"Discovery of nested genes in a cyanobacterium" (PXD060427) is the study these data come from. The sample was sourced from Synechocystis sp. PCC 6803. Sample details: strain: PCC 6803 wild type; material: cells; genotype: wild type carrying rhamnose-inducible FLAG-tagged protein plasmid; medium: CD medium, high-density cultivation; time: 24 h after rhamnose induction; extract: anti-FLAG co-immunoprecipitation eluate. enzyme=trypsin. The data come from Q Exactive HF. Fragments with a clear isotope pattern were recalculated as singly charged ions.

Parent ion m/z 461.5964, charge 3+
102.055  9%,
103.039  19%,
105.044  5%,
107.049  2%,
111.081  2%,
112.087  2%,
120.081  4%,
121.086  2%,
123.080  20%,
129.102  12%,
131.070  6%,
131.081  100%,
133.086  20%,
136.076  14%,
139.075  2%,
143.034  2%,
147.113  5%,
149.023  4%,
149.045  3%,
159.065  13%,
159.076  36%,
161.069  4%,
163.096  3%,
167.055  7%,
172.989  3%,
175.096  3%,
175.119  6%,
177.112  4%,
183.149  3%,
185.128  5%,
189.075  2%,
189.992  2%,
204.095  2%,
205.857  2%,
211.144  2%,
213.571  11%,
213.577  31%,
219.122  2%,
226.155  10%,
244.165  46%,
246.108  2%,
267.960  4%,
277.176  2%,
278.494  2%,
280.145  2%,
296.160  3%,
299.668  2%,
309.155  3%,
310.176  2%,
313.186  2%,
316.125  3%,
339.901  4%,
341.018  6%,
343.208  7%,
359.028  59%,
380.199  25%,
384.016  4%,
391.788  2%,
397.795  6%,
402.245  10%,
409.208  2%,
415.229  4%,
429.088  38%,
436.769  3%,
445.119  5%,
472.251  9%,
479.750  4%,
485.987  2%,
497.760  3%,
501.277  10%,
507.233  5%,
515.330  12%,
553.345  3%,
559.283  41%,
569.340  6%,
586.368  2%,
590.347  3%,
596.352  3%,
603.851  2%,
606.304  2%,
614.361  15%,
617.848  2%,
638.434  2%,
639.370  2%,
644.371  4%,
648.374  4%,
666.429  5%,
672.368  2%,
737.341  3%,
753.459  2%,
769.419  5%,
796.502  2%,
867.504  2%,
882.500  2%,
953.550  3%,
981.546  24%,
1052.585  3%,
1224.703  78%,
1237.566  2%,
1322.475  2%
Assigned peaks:
147.113 y1
244.165 y2
415.229 y4
472.251 y5
559.283 y6
280.145 y6++
672.368 y7
769.419 y8
882.500 y9
569.340 y11++
1224.703 y12
648.374 y13++
159.076 b2
246.108 b3
501.277 b5
614.361 b6
129.102 y1-H2O
226.155 y2-H2O
603.851 y12-H2O++
639.370 y13-H2O++
596.352 b6-H2O
131.081 a2
586.368 a6
183.149 internal IP-CO
211.144 internal IP
316.125 internal SGGN
343.208 internal SVR
112.087 R-NH3 immonium
Proposed sequence: SASVRIPLSGGNPK
Probability correct: 0.99
Other candidates: none close
Mods: none
Molecular formula: C59H103N19O19
Monoisotopic mass: 1381.7678 Da
Precursor mass error: -0.3 ppm
Matched intensity: 46%
Protein match: Glutamine synthetase (glnA, P77961)
Protein positions: 343-356